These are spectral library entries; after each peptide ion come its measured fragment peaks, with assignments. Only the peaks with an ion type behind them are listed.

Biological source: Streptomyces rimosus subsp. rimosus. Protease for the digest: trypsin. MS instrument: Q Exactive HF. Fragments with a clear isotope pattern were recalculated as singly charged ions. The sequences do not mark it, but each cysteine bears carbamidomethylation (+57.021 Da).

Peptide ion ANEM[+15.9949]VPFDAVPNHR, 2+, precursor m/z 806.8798
	175.119,13.42 = y1
	186.087,6.38 = b2
	197.128,2.69 = int(VP)
	259.075,3.57 = int(EM[+15.9949]-H2O)
	277.086,9.42 = int(EM[+15.9949])
	315.131,9.97 = b3
	360.157,2.67 = int(PFD)
	376.154,2.11 = int(EM[+15.9949]V)
	383.192,3.98 = int(DAVP)
	391.128,2.97 = int(NEM[+15.9949])
	445.140,3.59 = b4-NH3
	462.165,13.84 = b4
	497.235,4.68 = b5-CH4SO
	506.249,3.34 = y4-NH3
	523.274,25.29 = y4
	533.241,4.78 = a5
	561.235,2.38 = b5
	622.346,2.80 = y5
	693.382,13.82 = y6
	955.482,2.11 = y8
	1035.497,2.35 = y9-NH3
	1052.529,100.00 = y9
	1151.593,4.48 = y10
Certainty: 99%

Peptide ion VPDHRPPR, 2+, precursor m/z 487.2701
	70.066,7.48 = imm P
	72.082,8.06 = imm V
	110.072,18.73 = imm H
	112.087,3.10 = imm R-NH3
	157.109,1.82 = y1-H2O
	169.134,1.29 = a2
	175.120,5.59 = y1
	369.225,7.69 = y3
	380.697,3.19 = y6-NH3^2
	389.211,3.02 = y6^2
	428.734,1.31 = y7-H2O^2
	645.359,6.18 = y5-NH3
	662.386,81.59 = y5
	760.385,1.73 = y6-NH3
	857.442,10.93 = y7-NH3
	874.470,13.11 = y7
	973.532,100.00 = p
Certainty: 99%

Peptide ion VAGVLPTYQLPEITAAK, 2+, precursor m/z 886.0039
	129.103,15.95 = y1-H2O
	136.076,9.96 = imm Y
	143.118,5.11 = a2
	147.113,5.03 = y1
	171.113,12.43 = b2
	185.165,4.75 = int(VL-CO)
	199.108,5.20 = int(PT)
	200.139,4.44 = a3
	201.123,3.85 = y2-NH3
	213.160,5.54 = int(VL)
	218.149,3.67 = y2
	227.103,3.77 = int(PE)
	228.135,49.63 = b3
	270.183,5.17 = int(GVL)
	299.209,38.48 = a4
	327.204,27.20 = b4
	340.186,3.95 = int(LPE)
	341.220,30.22 = int(AGVL)
	390.236,5.09 = y4
	412.294,8.15 = a5
	440.287,7.56 = b5
	490.231,12.29 = int(PTYQ)
	583.311,3.99 = int(PEITAA)
	603.317,14.87 = int(PTYQL)
	729.417,55.86 = y7
	842.499,15.81 = y8
	970.567,8.50 = y9
	1133.621,9.48 = y10
	1234.669,8.50 = y11
	1313.722,5.49 = y12-H2O
	1331.725,100.00 = y12
	1444.805,19.42 = y13
Certainty: 99%

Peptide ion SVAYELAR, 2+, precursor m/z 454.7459
	72.082,60.40 = imm V
	84.045,10.88 = imm E-H2O
	86.097,100.00 = imm L/I
	102.056,6.20 = imm E
	112.087,6.73 = imm R-NH3
	136.076,22.24 = imm Y
	143.118,12.48 = int(VA-CO)
	158.092,6.06 = y1-NH3
	159.113,96.73 = a2
	169.098,15.15 = b2-H2O
	171.113,8.20 = int(VA)
	175.119,28.91 = y1
	187.108,34.33 = b2
	258.145,5.40 = b3
	359.240,7.87 = y3
	488.281,14.43 = y4
	651.347,16.04 = y5
	722.385,65.38 = y6
Certainty: 99%

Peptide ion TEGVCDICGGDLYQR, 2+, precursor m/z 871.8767
	129.103,8.22 = int(GV-CO)
	133.043,10.06 = imm C(cam)
	157.097,3.58 = int(GV)
	175.120,13.85 = y1
	187.072,1.91 = int(EG)
	203.103,18.15 = a2
	213.087,1.58 = b2-H2O
	231.098,36.11 = b2
	260.107,1.53 = int(VC)
	270.109,3.85 = b3-H2O
	276.066,20.39 = int(CD)
	288.120,49.78 = b3
	303.178,7.43 = y2
	317.128,4.32 = int(GVC)
	359.194,20.96 = a4
	369.178,2.94 = b4-H2O
	375.134,2.91 = int(VCD)
	387.188,10.19 = b4
	389.150,7.65 = int(CDI)
	432.155,7.43 = int(GVCD)
	446.171,1.93 = int(EGVC)
	449.214,1.66 = y3-NH3
	466.242,9.68 = y3
	579.326,27.64 = y4
	644.236,4.36 = b6-H2O
	662.247,5.22 = b6
	694.356,3.77 = y5
	751.374,9.97 = y6
	757.321,2.38 = b7-H2O
	808.396,45.43 = y7
	951.398,6.05 = y8-NH3
	968.428,100.00 = y8
	1081.512,37.16 = y9
	1179.517,1.79 = y10-NH3
	1196.540,32.37 = y10
	1339.543,5.04 = y11-NH3
	1356.572,86.77 = y11
	1455.634,3.49 = y12
	1512.659,21.89 = y13
Certainty: 99%